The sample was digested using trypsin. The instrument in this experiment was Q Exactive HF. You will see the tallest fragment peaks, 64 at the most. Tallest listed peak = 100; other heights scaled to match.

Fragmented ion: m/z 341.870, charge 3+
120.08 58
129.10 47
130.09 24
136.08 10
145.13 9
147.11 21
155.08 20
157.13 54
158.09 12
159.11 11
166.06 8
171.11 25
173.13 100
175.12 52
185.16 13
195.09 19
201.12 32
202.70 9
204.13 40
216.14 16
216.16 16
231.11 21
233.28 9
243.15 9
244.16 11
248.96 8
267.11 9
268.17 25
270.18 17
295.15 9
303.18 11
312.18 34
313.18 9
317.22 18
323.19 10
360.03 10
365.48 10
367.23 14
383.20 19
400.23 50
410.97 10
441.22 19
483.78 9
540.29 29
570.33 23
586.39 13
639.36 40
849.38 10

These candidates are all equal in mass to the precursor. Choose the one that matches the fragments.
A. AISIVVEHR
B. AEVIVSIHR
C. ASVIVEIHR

Candidate A, AISIVVEHR.

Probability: 99%
Interpreted peaks:
a2 157.13
y1-NH3 158.09
y1 175.12
a3 244.16
y2-NH3 295.15
y2 312.18
b4-H2O 367.23
y3 441.22
y4 540.29
y5 639.36